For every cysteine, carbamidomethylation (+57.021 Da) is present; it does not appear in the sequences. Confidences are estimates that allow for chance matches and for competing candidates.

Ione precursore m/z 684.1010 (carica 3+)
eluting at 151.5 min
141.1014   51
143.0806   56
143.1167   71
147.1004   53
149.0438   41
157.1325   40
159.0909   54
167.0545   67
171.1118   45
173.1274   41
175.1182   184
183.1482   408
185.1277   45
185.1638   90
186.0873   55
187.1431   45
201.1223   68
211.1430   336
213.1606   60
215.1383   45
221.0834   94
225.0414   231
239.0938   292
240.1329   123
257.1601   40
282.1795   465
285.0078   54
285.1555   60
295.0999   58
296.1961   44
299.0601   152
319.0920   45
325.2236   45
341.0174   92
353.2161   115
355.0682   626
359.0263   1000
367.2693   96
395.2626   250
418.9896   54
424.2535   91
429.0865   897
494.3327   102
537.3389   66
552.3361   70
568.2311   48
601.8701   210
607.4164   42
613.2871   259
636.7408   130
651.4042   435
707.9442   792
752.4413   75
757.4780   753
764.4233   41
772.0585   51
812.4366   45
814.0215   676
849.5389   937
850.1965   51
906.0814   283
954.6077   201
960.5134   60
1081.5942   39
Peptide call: AAPLALVLVVAVTVRAALFR (prob. 99%)
Chemical formula: C97H168N26O22 | Precursor mass error: -0.7 ppm | Intensity explained: 60% | Measured neutral mass: 2049.281 Da
Identified fragments: 175.1182 y1; 552.3361 y10++; 601.8701 y11++; 651.4042 y12++; 707.9442 y13++; 757.4780 y14++; 814.0215 y15++; 849.5389 y16++; 906.0814 y17++; 954.6077 y18++; 636.7408 y18+++; 143.0806 b2; 240.1329 b3; 353.2161 b4; 424.2535 b5; 537.3389 b6; 325.2236 a4; 143.1167 int. VA-CO; 157.1325 int. LA-CO; 171.1118 int. VA; 173.1274 int. VT-CO; 183.1482 int. PL-CO; 185.1277 int. LA; 185.1638 int. LV-CO; 201.1223 int. VT; 211.1430 int. PL; 213.1606 int. LV; 282.1795 int. APL; 395.2626 int. PLAL; 494.3327 int. PLALV; 607.4164 int. PLALVL

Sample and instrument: Organism: Mus musculus. Experimental condition: strain: Neuro2a; material: cells; genotype: Pdzd8-V5-TurboID knock-in; treatment: biotin; dose: 50 µM; time: 30 min; medium: DMEM complete; extract: streptavidin-enriched biotinylated peptides. Digestion protease: trypsin. MS instrument: Q Exactive.